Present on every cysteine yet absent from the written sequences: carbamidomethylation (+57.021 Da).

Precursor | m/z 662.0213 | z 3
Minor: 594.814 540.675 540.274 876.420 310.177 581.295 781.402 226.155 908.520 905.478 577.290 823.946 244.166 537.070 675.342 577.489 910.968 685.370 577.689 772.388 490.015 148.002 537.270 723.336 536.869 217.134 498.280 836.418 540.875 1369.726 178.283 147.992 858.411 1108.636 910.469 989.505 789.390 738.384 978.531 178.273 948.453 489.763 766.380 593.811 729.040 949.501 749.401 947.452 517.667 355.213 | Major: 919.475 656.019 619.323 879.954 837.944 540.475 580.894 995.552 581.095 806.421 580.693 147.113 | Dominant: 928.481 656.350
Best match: KPFNQSSSLSSLRELYK - very high, 99%
Elemental formula: C88H142N24O28
Calculated mass: 1983.0425 Da
Mass error: -0.2 ppm
Explained intensity: 60%
Bond coverage: 12 of 16
Order not shown by the fragments: S11-E14
Interpreted peaks: y1+ 147.113 | y2+ 310.177 | y7+ 908.520 | y8+ 995.552 | y8++ 498.280 | y9+ 1108.636 | y12+ 1369.726 | y12++ 685.370 | y13++ 749.401 | y14++ 806.421 | y15++ 879.954 | y16++ 928.481 | y16+++ 619.323 | b2+ 226.155 | b7+ 789.390 | b8+ 876.420 | b9+ 989.505 | b14++ 781.402 | b15++ 837.944 | b16++ 919.475 | y8-NH3+ 978.531 | y8-NH3++ 489.763 | b3-H2O+ 355.213 | b8-H2O+ 858.411 | b16-H2O++ 910.469 | b16-NH3++ 910.968 | precursor-H2O+++ 656.019 | precursor-NH3+++ 656.350

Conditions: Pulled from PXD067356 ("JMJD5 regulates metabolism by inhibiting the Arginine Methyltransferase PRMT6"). Species in the dataset: Homo sapiens and Mus musculus. The sample: genotype: JMJD5 catalytically dead mutant. The enzyme used for digestion was trypsin. Measured on Orbitrap Fusion Lumos (HCD).